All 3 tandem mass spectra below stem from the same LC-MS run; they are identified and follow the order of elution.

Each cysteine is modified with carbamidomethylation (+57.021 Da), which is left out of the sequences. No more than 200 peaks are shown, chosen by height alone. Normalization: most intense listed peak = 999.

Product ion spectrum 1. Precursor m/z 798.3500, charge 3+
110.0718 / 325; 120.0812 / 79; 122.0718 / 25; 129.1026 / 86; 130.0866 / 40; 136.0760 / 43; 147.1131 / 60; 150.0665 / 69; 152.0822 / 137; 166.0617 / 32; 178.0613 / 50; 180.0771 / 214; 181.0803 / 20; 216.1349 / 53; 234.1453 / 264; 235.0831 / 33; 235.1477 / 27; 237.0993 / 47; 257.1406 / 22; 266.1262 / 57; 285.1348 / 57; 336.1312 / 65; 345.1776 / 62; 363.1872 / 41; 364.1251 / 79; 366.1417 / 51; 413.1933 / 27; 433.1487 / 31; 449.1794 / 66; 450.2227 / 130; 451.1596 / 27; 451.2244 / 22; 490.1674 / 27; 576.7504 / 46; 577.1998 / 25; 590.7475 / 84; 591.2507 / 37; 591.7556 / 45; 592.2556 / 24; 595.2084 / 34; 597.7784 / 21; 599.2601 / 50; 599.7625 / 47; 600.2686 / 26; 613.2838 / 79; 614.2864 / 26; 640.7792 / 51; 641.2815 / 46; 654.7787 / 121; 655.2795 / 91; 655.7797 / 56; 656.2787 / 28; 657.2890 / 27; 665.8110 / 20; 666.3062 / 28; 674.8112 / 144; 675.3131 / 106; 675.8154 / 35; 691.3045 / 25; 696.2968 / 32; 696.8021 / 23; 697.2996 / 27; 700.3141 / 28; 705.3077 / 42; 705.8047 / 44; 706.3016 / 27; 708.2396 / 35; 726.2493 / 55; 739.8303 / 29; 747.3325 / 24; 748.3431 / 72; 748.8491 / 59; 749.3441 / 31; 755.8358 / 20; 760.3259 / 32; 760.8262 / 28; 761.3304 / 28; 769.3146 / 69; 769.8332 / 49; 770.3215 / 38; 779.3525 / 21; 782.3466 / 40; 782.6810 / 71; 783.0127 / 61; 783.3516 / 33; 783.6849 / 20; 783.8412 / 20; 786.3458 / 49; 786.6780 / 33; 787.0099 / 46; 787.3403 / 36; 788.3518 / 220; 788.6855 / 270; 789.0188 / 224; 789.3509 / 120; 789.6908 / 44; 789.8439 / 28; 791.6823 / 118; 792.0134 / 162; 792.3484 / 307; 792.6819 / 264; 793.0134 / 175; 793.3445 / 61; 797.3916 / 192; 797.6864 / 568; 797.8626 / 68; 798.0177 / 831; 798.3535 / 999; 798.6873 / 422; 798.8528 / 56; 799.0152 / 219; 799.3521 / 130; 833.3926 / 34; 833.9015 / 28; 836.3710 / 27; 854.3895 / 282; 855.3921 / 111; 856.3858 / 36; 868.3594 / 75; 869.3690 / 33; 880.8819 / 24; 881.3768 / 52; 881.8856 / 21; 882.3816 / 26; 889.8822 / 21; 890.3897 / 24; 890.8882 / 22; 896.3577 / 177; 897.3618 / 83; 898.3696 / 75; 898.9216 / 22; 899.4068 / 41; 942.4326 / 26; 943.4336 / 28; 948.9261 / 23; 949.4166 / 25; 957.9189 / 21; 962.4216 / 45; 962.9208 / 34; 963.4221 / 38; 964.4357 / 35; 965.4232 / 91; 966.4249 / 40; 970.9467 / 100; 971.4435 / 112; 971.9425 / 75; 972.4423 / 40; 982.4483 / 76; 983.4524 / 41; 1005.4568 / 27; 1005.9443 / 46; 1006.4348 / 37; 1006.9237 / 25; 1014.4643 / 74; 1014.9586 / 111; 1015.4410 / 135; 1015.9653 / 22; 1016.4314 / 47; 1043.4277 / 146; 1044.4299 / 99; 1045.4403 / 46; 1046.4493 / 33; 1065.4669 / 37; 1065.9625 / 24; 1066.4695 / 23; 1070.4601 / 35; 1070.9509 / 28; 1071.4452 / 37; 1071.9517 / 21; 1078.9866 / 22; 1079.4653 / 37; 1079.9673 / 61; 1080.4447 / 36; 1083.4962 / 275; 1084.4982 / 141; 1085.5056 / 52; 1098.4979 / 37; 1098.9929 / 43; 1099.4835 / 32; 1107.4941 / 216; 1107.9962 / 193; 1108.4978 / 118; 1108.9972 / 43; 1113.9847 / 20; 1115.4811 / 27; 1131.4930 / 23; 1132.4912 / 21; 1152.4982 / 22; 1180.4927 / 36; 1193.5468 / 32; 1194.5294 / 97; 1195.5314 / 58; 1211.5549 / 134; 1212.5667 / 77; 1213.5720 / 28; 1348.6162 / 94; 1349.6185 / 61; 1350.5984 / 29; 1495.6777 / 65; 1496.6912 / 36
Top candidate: (ac)-HGESGSMAVFHQTQGPSYSESK - 0.90
Mods: acetylation on the N-terminus; Protein: Poliovirus receptor (PVR, P15151); Taxon: Homo sapiens; Order not shown by the fragments: A8-V9, G15-P16
Fragment annotation: 110.07 is immonium H, 120.08 is immonium F, 129.10 is y1-H2O+, 130.09 is y1-NH3+, 136.08 is immonium Y, 147.11 is y1+, 152.08 is a1+, 180.08 is b1+, 181.08 is b1+ isotope, 216.13 is y2-H2O+, 234.15 is y2+, 235.15 is y2+ isotope, 237.10 is b2+, 257.14 is internal FH-CO, 266.13 is internal HQ, 285.13 is internal FH, 345.18 is y3-H2O+, 363.19 is y3+, 366.14 is b3+, 413.19 is internal FHQ, 450.22 is y4+, 451.22 is y4+ isotope, 613.28 is y5+, 614.29 is y5+ isotope, 665.81 is y12-H2O++, 674.81 is y12++, 675.31 is y12++ isotope, 675.82 is y12++ 2nd isotope, 700.31 is y6+, 739.83 is y13-NH3++, 748.34 is y13++, 748.85 is y13++ isotope, 749.34 is y13++ 2nd isotope, 779.35 is y7-H2O+, 792.35 is prec-H2O+++, 792.68 is prec-H2O+++ isotope, 793.01 is prec-H2O+++ 2nd isotope, 793.34 is prec-H2O+++ 3rd isotope, 798.35 is prec+++, 798.69 is prec+++ isotope, 799.02 is prec+++ 2nd isotope, 799.35 is prec+++ 3rd isotope, 833.39 is y15++, 833.90 is y15++ isotope, 854.39 is y8+, 855.39 is y8+ isotope, 898.92 is y16++, 942.43 is y17++, 965.42 is y9-NH3+, 966.42 is y9-NH3+ isotope, 970.95 is y18++, 971.44 is y18++ isotope, 971.94 is y18++ 2nd isotope, 972.44 is y18++ 3rd isotope, 982.45 is y9+, 983.45 is y9+ isotope, 1005.46 is y19-H2O++, 1005.94 is y19-NH3++, 1006.92 is b19-H2O++, 1014.46 is y19++, 1014.96 is y19++ isotope, 1070.46 is y20-NH3++, 1078.99 is y20++, 1083.50 is y10+, 1084.50 is y10+ isotope, 1085.51 is y10+ 2nd isotope, 1098.50 is y21-H2O++, 1098.99 is y21-H2O++ isotope, 1107.49 is y21++, 1108.00 is y21++ isotope, 1108.50 is y21++ 2nd isotope, 1109.00 is y21++ 3rd isotope, 1193.55 is y11-H2O+, 1194.53 is y11-NH3+, 1195.53 is y11-NH3+ isotope, 1211.55 is y11+, 1212.57 is y11+ isotope, 1213.57 is y11+ 2nd isotope, 1348.62 is y12+, 1349.62 is y12+ isotope, 1495.68 is y13+, 1496.69 is y13+ isotope

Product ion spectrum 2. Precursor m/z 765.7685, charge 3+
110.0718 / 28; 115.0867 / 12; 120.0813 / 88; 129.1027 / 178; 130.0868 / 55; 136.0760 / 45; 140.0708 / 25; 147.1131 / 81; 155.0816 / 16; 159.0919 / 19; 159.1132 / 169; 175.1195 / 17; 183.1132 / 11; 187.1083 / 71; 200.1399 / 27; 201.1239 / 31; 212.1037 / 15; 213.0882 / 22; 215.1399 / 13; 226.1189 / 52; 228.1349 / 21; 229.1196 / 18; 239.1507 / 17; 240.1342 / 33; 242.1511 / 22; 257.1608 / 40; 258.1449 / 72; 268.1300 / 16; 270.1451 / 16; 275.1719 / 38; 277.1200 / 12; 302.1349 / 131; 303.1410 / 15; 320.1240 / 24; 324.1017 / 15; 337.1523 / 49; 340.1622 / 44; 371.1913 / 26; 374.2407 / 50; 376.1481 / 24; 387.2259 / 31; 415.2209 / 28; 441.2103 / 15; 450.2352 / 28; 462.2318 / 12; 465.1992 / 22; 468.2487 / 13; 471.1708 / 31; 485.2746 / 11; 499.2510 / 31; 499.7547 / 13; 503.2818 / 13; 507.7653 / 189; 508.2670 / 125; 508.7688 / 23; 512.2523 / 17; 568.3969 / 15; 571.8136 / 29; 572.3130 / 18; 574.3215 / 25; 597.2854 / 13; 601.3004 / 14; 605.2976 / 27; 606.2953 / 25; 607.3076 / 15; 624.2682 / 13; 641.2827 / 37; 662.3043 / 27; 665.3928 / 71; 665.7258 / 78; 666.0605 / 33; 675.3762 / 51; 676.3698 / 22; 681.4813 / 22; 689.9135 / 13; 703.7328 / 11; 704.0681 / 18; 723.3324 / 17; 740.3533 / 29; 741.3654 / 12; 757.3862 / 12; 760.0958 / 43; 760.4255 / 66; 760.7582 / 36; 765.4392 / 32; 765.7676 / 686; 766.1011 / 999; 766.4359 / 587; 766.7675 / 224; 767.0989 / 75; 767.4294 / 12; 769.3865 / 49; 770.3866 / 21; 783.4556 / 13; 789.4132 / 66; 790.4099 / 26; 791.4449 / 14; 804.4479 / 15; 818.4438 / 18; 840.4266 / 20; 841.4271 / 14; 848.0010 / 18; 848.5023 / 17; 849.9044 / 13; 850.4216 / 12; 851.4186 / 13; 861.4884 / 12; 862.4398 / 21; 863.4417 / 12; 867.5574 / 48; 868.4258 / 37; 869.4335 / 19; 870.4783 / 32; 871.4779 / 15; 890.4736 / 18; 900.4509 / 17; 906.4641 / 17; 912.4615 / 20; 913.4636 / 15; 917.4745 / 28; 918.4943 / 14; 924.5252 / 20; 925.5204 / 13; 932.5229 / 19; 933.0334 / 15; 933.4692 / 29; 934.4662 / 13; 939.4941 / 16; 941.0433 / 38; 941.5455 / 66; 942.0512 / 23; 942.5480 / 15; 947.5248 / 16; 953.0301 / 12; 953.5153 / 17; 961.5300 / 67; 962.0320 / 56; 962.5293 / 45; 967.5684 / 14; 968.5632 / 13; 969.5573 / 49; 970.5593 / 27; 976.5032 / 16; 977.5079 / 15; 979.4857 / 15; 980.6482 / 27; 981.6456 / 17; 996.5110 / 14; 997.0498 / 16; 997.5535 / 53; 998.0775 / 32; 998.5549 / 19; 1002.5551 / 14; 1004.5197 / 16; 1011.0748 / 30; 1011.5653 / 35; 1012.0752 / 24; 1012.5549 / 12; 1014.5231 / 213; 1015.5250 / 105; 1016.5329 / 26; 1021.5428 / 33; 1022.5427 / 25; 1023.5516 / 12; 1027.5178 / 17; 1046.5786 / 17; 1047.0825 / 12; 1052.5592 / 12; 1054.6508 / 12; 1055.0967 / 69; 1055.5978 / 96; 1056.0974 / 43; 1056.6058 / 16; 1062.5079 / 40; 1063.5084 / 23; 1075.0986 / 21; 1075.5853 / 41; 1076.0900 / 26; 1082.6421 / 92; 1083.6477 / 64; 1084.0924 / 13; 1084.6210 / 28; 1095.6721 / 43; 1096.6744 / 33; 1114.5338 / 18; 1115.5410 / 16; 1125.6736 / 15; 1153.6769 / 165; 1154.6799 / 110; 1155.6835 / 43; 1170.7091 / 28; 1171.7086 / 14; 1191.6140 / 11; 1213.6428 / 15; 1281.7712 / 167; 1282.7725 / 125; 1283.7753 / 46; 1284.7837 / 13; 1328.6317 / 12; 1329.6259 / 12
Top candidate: SVDIWLRVLAKPQNTAEVQK - 0.99
Mods: none; Protein: Poliovirus receptor (PVR, P15151); Taxon: Homo sapiens; Order not shown by the fragments: S1-V2, L6-R7, N14-T15
Fragment annotation: 129.10 is y1-H2O+, 130.09 is y1-NH3+, 147.11 is y1+, 159.09 is immonium W, 159.11 is a2+, 187.11 is b2+, 200.14 is internal AK, 201.12 is internal DI-CO, 226.12 is internal PQ, 228.13 is internal VQ, 229.12 is internal DI, 257.16 is y2-H2O+, 258.14 is y2-NH3+, 275.17 is y2+, 302.13 is b3+, 303.14 is b3+ isotope, 340.16 is internal PQN, 374.24 is y3+, 387.23 is a4+, 415.22 is b4+, 441.21 is internal PQNT, 450.24 is y8-H2O++, 485.27 is y4-H2O+, 499.25 is y9-NH3++, 499.75 is y9-NH3++ isotope, 503.28 is y4+, 507.77 is y9++, 508.27 is y9++ isotope, 508.77 is y9++ 2nd isotope, 571.81 is y10++, 572.31 is y10++ isotope, 574.32 is y5+, 601.30 is b5+, 665.39 is y17+++, 665.73 is y17+++ isotope, 666.06 is y17+++ 2nd isotope, 689.91 is b12++, 703.73 is y18+++, 704.07 is y18+++ isotope, 760.10 is prec-NH3+++, 760.43 is prec-NH3+++ isotope, 760.76 is prec-NH3+++ 2nd isotope, 765.77 is prec+++, 766.10 is prec+++ isotope, 766.44 is prec+++ 2nd isotope, 766.77 is prec+++ 3rd isotope, 789.41 is y7+, 790.41 is y7+ isotope, 848.00 is y15++, 848.50 is y15++ isotope, 861.49 is b15++, 870.48 is b7+, 871.48 is b7+ isotope, 900.45 is y8-NH3+, 917.47 is y8+, 932.52 is y16-NH3++, 941.04 is y16++, 941.55 is y16++ isotope, 942.05 is y16++ 2nd isotope, 942.55 is y16++ 3rd isotope, 961.53 is b17++, 962.03 is b17++ isotope, 962.53 is b17++ 2nd isotope, 969.56 is b8+, 970.56 is b8+ isotope, 996.51 is y9-H2O+, 1002.56 is b18-NH3++, 1011.07 is b18++, 1014.52 is y9+, 1015.53 is y9+ isotope, 1016.53 is y9+ 2nd isotope, 1046.58 is y18-NH3++, 1047.08 is y18-NH3++ isotope, 1054.65 is a9+, 1055.10 is y18++, 1055.60 is y18++ isotope, 1056.10 is y18++ 2nd isotope, 1056.61 is y18++ 3rd isotope, 1075.10 is b19++, 1082.64 is b9+, 1083.65 is b9+ isotope, 1125.67 is a10+, 1153.68 is b10+, 1154.68 is b10+ isotope, 1155.68 is b10+ 2nd isotope, 1281.77 is b11+, 1282.77 is b11+ isotope, 1283.78 is b11+ 2nd isotope, 1284.78 is b11+ 3rd isotope

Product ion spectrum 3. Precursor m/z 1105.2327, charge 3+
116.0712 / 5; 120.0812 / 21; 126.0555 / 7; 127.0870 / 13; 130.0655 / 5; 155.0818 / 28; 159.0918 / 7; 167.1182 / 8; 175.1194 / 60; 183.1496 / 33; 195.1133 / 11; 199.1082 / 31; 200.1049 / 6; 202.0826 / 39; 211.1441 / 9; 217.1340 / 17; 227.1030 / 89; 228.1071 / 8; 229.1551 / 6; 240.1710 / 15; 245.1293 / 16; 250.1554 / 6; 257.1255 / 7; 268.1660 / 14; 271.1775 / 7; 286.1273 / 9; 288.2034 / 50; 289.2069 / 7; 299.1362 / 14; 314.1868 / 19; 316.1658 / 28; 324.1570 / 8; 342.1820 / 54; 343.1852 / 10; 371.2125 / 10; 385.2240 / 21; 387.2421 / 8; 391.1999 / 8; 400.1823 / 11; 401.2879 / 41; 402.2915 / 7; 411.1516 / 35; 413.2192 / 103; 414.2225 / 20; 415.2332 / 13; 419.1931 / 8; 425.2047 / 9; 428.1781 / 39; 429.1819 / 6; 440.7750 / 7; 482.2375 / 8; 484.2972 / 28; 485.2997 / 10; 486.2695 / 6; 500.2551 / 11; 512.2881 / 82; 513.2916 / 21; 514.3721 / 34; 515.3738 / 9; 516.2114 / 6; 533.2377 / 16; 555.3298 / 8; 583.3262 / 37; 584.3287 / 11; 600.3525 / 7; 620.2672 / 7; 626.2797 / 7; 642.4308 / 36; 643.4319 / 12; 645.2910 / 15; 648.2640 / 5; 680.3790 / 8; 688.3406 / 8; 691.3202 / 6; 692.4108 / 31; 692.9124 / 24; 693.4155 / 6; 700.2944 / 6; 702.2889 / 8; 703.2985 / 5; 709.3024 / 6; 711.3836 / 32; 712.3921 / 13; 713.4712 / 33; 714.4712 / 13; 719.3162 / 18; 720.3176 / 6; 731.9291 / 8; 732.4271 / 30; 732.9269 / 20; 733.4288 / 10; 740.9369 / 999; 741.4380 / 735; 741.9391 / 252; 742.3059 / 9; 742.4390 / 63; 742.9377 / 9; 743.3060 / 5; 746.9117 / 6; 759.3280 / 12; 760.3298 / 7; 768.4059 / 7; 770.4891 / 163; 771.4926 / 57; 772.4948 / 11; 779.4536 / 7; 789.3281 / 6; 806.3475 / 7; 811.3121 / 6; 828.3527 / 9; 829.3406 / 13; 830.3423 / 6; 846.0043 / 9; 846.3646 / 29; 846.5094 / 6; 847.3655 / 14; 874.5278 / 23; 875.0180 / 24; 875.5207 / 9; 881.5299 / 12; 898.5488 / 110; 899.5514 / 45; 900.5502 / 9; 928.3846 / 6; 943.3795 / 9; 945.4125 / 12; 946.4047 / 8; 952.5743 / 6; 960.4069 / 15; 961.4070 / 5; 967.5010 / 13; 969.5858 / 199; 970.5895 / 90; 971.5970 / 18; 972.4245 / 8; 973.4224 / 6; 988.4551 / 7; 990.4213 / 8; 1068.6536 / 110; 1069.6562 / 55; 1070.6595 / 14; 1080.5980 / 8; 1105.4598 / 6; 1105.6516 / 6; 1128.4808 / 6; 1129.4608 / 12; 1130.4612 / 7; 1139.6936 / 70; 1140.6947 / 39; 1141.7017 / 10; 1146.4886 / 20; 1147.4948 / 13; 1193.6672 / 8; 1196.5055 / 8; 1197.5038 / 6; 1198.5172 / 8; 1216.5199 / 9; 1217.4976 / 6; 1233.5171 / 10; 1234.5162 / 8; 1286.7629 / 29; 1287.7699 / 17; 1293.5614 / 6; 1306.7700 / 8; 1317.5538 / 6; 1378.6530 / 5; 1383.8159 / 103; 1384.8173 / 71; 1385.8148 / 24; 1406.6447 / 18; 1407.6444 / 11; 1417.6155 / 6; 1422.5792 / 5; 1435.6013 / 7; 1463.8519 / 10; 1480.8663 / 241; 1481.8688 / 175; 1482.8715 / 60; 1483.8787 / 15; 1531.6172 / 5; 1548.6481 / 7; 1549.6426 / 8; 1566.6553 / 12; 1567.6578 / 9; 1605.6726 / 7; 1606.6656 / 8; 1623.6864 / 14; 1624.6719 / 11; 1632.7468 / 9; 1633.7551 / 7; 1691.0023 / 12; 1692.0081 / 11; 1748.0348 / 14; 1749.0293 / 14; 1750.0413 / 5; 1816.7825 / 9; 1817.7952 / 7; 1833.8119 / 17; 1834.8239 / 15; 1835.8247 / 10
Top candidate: SNPEPTGYNWSTTMGPLPPFAVAQGAQLLIR - 0.99
Mods: none; Protein: Poliovirus receptor (PVR, P15151); Taxon: Homo sapiens; Order not shown by the fragments: S1-N2, P5-T6, G7-Y8, T12-M14, P16-L17
Fragment annotation: 120.08 is immonium F, 127.09 is internal GP-CO, 155.08 is internal GP, 159.09 is immonium W, 167.12 is internal PP-CO, 175.12 is y1+, 183.15 is internal PL-CO, 195.11 is internal PP, 199.11 is internal PT, 200.10 is internal AQ, 202.08 is b2+, 211.14 is internal PL, 217.13 is internal PF-CO, 227.10 is internal PE, 228.11 is internal PE isotope, 245.13 is internal PF, 257.13 is internal AQG, 268.17 is internal GPL, 271.18 is y2-NH3+, 288.20 is y2+, 289.21 is y2+ isotope, 299.14 is b3+, 316.17 is internal PFA, 324.16 is internal PEP, 342.18 is internal PPF, 343.19 is internal PPF isotope, 400.18 is a4+, 401.29 is y3+, 402.29 is y3+ isotope, 411.15 is b4-NH3+, 413.22 is internal PPFA, 414.22 is internal PPFA isotope, 415.23 is internal PFAV, 419.19 is internal PTGY, 425.20 is internal PEPT, 428.18 is b4+, 429.18 is b4+ isotope, 486.27 is internal PFAVA, 512.29 is internal PPFAV, 513.29 is internal PPFAV isotope, 514.37 is y4+, 515.37 is y4+ isotope, 533.24 is internal PTGYN, 583.33 is internal PPFAVA, 584.33 is internal PPFAVA isotope, 626.28 is b6+, 642.43 is y5+, 643.43 is y5+ isotope, 645.29 is internal PEPTGY, 692.41 is y13++, 692.91 is y13++ isotope, 693.42 is y13++ 2nd isotope, 713.47 is y6+, 714.47 is y6+ isotope, 719.32 is internal PTGYNW, 720.32 is internal PTGYNW isotope, 732.43 is y14-NH3++, 732.93 is y14-NH3++ isotope, 733.43 is y14-NH3++ 2nd isotope, 740.94 is y14++, 741.44 is y14++ isotope, 741.94 is y14++ 2nd isotope, 742.44 is y14++ 3rd isotope, 770.49 is y7+, 771.49 is y7+ isotope, 772.49 is y7+ 2nd isotope, 828.35 is b8-H2O+, 829.34 is b8-NH3+, 830.34 is b8-NH3+ isotope, 846.00 is y16++, 846.36 is b8+, 846.51 is y16++ isotope, 847.37 is b8+ isotope, 881.53 is y8-NH3+, 898.55 is y8+, 899.55 is y8+ isotope, 900.55 is y8+ 2nd isotope, 943.38 is b9-NH3+, 960.41 is b9+, 961.41 is b9+ isotope, 969.59 is y9+, 970.59 is y9+ isotope, 971.60 is y9+ 2nd isotope, 1068.65 is y10+, 1069.66 is y10+ isotope, 1070.66 is y10+ 2nd isotope, 1128.48 is b10-H2O+, 1129.46 is b10-NH3+, 1130.46 is b10-NH3+ isotope, 1139.69 is y11+, 1140.69 is y11+ isotope, 1141.70 is y11+ 2nd isotope, 1146.49 is b10+, 1147.49 is b10+ isotope, 1233.52 is b11+, 1234.52 is b11+ isotope, 1286.76 is y12+, 1287.77 is y12+ isotope, 1383.82 is y13+, 1384.82 is y13+ isotope, 1385.81 is y13+ 2nd isotope, 1417.62 is b13-H2O+, 1463.85 is y14-NH3+, 1480.87 is y14+, 1481.87 is y14+ isotope, 1482.87 is y14+ 2nd isotope, 1483.88 is y14+ 3rd isotope, 1548.65 is b14-H2O+, 1549.64 is b14-NH3+, 1566.66 is b14+, 1567.66 is b14+ isotope, 1605.67 is b15-H2O+, 1606.67 is b15-H2O+ isotope, 1623.69 is b15+, 1691.00 is y16+, 1692.01 is y16+ isotope, 1748.03 is y17+, 1749.03 is y17+ isotope, 1750.04 is y17+ 2nd isotope, 1816.78 is b17-NH3+, 1817.80 is b17-NH3+ isotope, 1833.81 is b17+, 1834.82 is b17+ isotope, 1835.82 is b17+ 2nd isotope

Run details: The origin of the sample is Homo sapiens. Cleavage enzyme: trypsin. Fragmentation mode: HCD.